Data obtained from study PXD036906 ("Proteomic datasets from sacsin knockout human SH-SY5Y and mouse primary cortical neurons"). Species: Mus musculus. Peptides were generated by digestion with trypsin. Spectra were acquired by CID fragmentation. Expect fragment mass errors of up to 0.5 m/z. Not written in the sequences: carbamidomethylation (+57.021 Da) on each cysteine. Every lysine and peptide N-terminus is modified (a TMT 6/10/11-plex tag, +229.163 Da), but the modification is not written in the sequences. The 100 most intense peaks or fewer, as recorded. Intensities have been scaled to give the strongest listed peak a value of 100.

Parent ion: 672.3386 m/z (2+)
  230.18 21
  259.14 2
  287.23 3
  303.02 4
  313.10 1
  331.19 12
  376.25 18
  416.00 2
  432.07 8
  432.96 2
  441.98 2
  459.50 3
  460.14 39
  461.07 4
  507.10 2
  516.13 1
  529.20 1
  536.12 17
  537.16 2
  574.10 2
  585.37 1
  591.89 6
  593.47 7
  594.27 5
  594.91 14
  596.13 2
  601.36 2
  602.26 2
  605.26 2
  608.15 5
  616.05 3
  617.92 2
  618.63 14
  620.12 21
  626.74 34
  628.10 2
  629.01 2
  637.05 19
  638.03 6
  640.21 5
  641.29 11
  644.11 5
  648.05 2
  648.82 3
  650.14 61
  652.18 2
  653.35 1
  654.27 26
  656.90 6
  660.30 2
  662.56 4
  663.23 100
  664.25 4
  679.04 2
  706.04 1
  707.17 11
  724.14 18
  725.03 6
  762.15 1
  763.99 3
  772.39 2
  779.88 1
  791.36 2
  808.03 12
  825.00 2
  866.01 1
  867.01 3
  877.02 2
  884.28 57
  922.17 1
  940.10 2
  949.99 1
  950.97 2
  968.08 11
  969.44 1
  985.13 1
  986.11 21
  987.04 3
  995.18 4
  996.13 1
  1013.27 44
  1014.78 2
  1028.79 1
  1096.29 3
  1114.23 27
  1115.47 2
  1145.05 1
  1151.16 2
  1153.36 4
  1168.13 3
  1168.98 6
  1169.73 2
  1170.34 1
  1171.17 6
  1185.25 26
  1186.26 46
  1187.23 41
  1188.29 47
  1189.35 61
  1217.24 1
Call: TECSTCK (0.99)
Modifications: only the fixed ones
Precursor mass error: -0.0 ppm
Cleavages seen: 6 of 6
Protein: PHD finger protein 14 (Phf14, Q9D4H9)
Protein positions: 862-868
Taxon: Mus musculus
Precursor neutral mass: 1342.663 Da
Residues whose order the peaks leave open: none
Annotation: parent-H2O^2 (663.23) | y5 (884.28) | y6 (1013.27) | b2 (460.14) | b3 (620.12) | y3 (637.05) | y4 (724.14) | y1 (376.25) | y2 (536.12) | b1 (331.19) | b5 (808.03) | b6 (968.08) | b4 (707.17) | a2 (432.07) | y4 M+1 (725.03) | y3 M+1 (638.03) | a1 (303.02) | b2 M+1 (461.07) | y6-H2O (995.18) | b2-H2O (441.98) | y2 M+1 (537.16) | y6-H2O M+1 (996.13)